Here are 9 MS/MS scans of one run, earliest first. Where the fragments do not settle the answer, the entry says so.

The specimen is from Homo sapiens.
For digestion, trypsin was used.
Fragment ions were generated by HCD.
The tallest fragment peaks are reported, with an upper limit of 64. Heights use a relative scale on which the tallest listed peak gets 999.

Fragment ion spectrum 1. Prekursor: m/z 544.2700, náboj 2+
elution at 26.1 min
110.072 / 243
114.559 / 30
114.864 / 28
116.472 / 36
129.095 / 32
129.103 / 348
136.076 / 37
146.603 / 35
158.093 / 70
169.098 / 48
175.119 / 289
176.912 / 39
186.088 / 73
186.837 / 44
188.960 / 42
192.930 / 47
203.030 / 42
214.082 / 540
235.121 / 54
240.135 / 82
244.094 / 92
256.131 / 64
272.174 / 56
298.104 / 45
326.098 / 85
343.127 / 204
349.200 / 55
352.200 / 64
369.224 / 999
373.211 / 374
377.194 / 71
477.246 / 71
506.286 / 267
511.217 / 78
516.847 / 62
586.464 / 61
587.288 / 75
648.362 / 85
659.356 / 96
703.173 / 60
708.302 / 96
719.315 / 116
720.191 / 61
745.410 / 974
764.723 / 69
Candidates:
1) (ac)-GNEPAAHPPR (0.99)
Matched intensity: 76%
Measured neutral mass: 1086.525 Da
Order taken from the database: G1-N2
Identified fragments: 110.072: immonium H | 158.093: y(1)-NH3 | 169.098: internal PA | 175.119: y(1) | 186.088: a(2) | 214.082: b(2) | 235.121: internal HP | 240.135: internal PAA | 244.094: internal NE | 272.174: y(2) | 326.098: b(3)-NH3 | 343.127: b(3) | 352.200: y(3)-NH3 | 369.224: y(3) | 373.211: y(7)^2 | 377.194: internal PAAH | 506.286: y(4) | 511.217: b(5) | 648.362: y(6) | 719.315: b(7) | 745.410: y(7)

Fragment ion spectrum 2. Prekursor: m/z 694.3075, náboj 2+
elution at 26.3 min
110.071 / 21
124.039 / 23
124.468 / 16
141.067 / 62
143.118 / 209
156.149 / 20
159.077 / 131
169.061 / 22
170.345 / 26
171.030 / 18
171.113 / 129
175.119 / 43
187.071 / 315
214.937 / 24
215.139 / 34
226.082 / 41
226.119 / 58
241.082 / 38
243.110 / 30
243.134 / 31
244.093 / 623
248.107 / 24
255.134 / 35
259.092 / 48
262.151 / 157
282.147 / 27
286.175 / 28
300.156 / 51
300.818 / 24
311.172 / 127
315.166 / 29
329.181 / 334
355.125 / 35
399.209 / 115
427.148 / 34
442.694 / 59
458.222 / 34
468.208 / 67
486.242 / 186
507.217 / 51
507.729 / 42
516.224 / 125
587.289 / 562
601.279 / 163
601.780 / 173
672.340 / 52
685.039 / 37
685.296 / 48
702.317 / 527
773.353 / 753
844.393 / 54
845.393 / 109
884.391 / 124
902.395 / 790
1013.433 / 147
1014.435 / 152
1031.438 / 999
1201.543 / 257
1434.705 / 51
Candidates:
1) GQ(deam)GLEEADTSHSR (0.99)
Matched intensity: 84%
Measured neutral mass: 1386.600 Da
Order taken from the database: G1-Q2
Identified fragments: 110.071: immonium H | 143.118: internal GL-CO | 159.077: a(2) | 169.061: b(2)-H2O | 171.113: internal GL | 175.119: y(1) | 187.071: b(2) | 215.139: internal LE-CO | 226.082: b(3)-H2O | 241.082: internal EE-H2O | 243.134: internal LE | 244.093: b(3) | 259.092: internal EE | 262.151: y(2) | 300.156: internal Q(deam)GL | 399.209: y(3) | 442.694: y(8)-H2O^2 | 468.208: b(5)-H2O | 486.242: y(4) | 507.217: y(9)-H2O^2 | 516.224: y(9)^2 | 587.289: y(5) | 601.279: y(11)^2 | 601.780: y(11)^2 isotope | 685.296: p-H2O^2 | 702.317: y(6) | 773.353: y(7) | 884.391: y(8)-H2O | 902.395: y(8) | 1013.433: y(9)-H2O | 1014.435: y(9)-H2O isotope | 1031.438: y(9) | 1201.543: y(11)

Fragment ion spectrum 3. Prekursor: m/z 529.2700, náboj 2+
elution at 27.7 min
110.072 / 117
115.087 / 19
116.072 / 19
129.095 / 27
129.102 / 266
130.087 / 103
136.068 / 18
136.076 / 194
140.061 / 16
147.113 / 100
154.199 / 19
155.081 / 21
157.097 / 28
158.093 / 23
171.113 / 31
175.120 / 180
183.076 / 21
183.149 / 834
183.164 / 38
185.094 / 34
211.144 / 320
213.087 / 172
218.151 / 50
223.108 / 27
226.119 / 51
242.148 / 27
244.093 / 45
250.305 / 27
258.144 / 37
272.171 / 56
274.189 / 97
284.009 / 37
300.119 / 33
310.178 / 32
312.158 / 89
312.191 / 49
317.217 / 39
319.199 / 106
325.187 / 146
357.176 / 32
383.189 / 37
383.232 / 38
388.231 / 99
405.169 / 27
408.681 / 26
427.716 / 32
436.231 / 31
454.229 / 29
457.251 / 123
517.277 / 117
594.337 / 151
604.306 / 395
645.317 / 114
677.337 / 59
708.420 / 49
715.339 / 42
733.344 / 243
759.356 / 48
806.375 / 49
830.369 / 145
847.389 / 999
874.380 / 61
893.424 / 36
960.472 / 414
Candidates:
1) PLNESEVNR (0.99)
Matched intensity: 59%
Measured neutral mass: 1056.525 Da
Order taken from the database: V7-N8
Identified fragments: 158.093: y(1)-NH3 | 175.120: y(1) | 183.149: a(2) | 211.144: b(2) | 244.093: internal NE | 325.187: b(3) | 357.176: internal LNE | 388.231: y(3) | 454.229: b(4) | 517.277: y(4) | 604.306: y(5) | 715.339: y(6)-H2O | 733.344: y(6) | 830.369: y(7)-NH3 | 847.389: y(7) | 960.472: y(8)

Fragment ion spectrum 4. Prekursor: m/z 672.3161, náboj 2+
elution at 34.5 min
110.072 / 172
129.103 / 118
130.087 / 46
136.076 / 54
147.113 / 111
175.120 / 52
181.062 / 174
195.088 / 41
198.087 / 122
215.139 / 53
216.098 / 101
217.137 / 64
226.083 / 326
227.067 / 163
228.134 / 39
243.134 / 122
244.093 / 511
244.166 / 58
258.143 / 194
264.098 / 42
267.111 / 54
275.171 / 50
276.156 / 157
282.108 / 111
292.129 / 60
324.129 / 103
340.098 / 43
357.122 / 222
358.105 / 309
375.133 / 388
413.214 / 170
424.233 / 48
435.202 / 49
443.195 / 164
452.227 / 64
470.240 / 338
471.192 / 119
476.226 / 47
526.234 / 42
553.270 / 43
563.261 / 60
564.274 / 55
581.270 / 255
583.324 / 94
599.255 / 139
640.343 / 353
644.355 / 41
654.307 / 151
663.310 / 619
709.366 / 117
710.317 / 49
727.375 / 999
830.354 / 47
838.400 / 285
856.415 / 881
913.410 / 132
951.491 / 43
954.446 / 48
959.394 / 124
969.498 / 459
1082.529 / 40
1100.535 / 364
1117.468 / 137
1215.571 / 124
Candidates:
1) QDMLESGLGHQ(deam)K (0.99)
Matched intensity: 79%
Measured neutral mass: 1342.618 Da
Order taken from the database: none
Identified fragments: 110.072: immonium H | 129.103: y(1)-H2O | 130.087: y(1)-NH3 | 147.113: y(1) | 195.088: internal GH | 215.139: internal LE-CO | 216.098: a(2) | 226.083: b(2)-H2O | 227.067: b(2)-NH3 | 228.134: internal GLG | 243.134: internal LE | 244.093: b(2) | 258.143: y(2)-H2O | 267.111: internal HQ(deam) | 276.156: y(2) | 324.129: internal GHQ(deam) | 357.122: b(3)-H2O | 358.105: b(3)-NH3 | 375.133: b(3) | 413.214: y(3) | 452.227: y(4)-H2O | 470.240: y(4) | 471.192: b(4)-NH3 | 526.234: b(10)-NH3^2 | 583.324: y(5) | 640.343: y(6) | 663.310: p-H2O^2 | 709.366: y(7)-H2O | 727.375: y(7) | 838.400: y(8)-H2O | 856.415: y(8) | 913.410: b(9)-H2O | 951.491: y(9)-H2O | 969.498: y(9) | 1082.529: y(10)-H2O | 1100.535: y(10) | 1215.571: y(11)

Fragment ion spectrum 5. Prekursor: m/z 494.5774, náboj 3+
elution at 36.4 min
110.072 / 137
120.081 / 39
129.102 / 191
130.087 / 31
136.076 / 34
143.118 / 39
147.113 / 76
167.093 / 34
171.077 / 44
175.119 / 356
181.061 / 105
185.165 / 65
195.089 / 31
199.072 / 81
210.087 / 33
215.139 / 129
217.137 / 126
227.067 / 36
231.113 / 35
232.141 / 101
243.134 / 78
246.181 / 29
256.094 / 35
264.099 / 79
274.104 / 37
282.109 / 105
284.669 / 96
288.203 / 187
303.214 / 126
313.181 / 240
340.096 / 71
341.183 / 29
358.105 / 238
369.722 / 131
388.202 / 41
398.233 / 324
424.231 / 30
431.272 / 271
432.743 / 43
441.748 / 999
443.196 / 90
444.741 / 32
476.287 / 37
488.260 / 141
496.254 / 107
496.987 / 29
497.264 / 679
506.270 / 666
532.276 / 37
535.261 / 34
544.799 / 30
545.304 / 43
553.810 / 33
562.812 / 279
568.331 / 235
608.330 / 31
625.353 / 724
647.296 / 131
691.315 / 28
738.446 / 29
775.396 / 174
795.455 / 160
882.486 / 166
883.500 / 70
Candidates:
1) (pyro)-QDMLESGLGHQKR (0.99)
Matched intensity: 73%
Measured neutral mass: 1480.710 Da
Order taken from the database: Q1-D2
Identified fragments: 110.072: immonium H | 167.093: internal GH-CO | 175.119: y(1) | 195.089: internal GH | 199.072: a(2) | 215.139: internal LE-CO | 227.067: b(2) | 243.134: internal LE | 256.094: internal ESG-H2O | 274.104: internal ESG | 284.669: y(4)^2 | 303.214: y(2) | 313.181: y(5)^2 | 340.096: b(3)-H2O | 358.105: b(3) | 369.722: y(6)^2 | 398.233: y(7)^2 | 431.272: y(3) | 432.743: y(8)-H2O^2 | 441.748: y(8)^2 | 497.264: y(9)-H2O^2 | 506.270: y(9)^2 | 553.810: y(10)-H2O^2 | 562.812: y(10)^2 | 568.331: y(4) | 608.330: y(5)-NH3 | 625.353: y(5) | 795.455: y(7) | 882.486: y(8)

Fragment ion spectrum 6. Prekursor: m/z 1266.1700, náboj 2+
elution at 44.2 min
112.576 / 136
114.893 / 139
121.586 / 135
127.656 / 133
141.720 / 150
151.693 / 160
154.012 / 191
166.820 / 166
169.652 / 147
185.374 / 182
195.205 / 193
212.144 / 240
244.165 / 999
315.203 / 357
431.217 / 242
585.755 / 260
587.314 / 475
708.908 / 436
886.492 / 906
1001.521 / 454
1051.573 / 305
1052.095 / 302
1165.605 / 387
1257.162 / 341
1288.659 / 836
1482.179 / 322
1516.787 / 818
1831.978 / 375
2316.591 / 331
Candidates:
1) ISTEVGITNVDLSTVDKDQSIAPK with an M+1 precursor (0.90)
Matched intensity: 57%
Measured neutral mass: 2530.325 Da (M+1 peak)
Order taken from the database: I1-S2, T3-E4, V5-G6, I7-V10, D11-L12, S13-V15, K17-I21, P23-K24
Identified fragments: 244.165: y(2) | 315.203: y(3) | 431.217: b(4) | 587.314: b(6) | 886.492: y(8) | 1001.521: y(9) | 1165.605: y(22)^2 | 1257.162: p-NH3^2 | 1288.659: y(12) | 1516.787: y(14)

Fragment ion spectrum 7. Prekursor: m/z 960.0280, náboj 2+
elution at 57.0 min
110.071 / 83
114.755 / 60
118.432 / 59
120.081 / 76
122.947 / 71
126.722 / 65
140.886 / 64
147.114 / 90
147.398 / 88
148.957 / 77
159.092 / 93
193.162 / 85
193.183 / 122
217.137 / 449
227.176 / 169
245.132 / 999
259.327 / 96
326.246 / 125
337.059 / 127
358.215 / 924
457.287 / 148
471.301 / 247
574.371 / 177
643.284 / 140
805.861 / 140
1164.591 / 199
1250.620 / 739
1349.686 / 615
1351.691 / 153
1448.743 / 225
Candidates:
1) MLIIVVSGSSGWDKLWK (0.90)
Matched intensity: 72%
Measured neutral mass: 1918.041 Da
Order taken from the database: M1-L2, S7-D13, K14-W16
Identified fragments: 147.114: y(1) | 159.092: immonium W | 217.137: a(2) | 227.176: internal LI | 245.132: b(2) | 326.246: internal IIV | 358.215: b(3) | 471.301: b(4) | 574.371: y(4) | 1250.620: y(11) | 1349.686: y(12) | 1448.743: y(13)

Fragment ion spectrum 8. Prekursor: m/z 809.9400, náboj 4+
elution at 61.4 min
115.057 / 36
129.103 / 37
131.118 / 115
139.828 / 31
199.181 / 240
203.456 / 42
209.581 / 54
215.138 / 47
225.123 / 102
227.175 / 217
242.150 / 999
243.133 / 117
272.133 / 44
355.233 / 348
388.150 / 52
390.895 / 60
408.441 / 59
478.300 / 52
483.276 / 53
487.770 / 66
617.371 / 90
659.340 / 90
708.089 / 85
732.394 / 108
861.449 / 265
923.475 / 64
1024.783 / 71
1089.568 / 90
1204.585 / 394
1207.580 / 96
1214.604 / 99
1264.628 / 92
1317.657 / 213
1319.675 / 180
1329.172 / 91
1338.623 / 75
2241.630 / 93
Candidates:
1) LQIIIEVTEMLHNASLLIDDIEDNSKLR with an M+1 precursor (0.80)
2) LQIIIEVTEMLHN(deam)ASLLIDDIEDNSKLR (0.10)
Either deamidation, or the instrument picked a heavier isotope.
Measured neutral mass: 3235.731 Da (M+1 peak)
Identified fragments for the leading candidate: 199.181: internal II-CO | 215.138: internal IE-CO | 225.123: b(2)-NH3 | 227.175: internal II | 242.150: b(2) | 243.133: internal IE | 355.233: b(3) | 487.770: y(8)^2 | 617.371: y(5) | 659.340: y(11)^2 | 732.394: y(6) | 861.449: y(7) | 923.475: y(24)^3 | 1089.568: y(9) | 1204.585: y(10) | 1317.657: y(11) | 1319.675: y(23)-NH3^2

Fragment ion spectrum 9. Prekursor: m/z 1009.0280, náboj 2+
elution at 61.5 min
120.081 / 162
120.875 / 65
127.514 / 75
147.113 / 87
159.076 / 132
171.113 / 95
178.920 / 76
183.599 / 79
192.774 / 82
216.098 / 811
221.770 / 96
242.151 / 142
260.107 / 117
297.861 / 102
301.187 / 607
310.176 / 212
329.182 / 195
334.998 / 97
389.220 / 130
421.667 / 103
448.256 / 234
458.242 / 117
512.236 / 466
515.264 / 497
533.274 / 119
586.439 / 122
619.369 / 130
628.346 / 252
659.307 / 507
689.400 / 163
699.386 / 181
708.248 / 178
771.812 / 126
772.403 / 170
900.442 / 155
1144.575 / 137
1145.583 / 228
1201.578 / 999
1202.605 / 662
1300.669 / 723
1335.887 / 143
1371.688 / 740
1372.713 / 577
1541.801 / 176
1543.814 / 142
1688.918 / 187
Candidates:
1) TGGLFGLAVGLMQLFSDYK (0.99)
Matched intensity: 67%
Measured neutral mass: 2016.041 Da
Order taken from the database: T1-G2, L11-M12, Q13-L14, S16-D17
Identified fragments: 120.081: immonium F | 147.113: y(1) | 159.076: b(2) | 171.113: internal GL | 216.098: b(3) | 242.151: internal QL | 260.107: internal MQ | 301.187: a(4) | 310.176: y(2) | 329.182: b(4) | 389.220: internal QLF | 458.242: b(5)-H2O | 512.236: y(4) | 515.264: b(6)-H2O | 533.274: b(6) | 628.346: b(7)-H2O | 659.307: y(5) | 699.386: b(8)-H2O | 900.442: y(7) | 1144.575: y(9) | 1201.578: y(10) | 1300.669: y(11) | 1371.688: y(12) | 1541.801: y(14)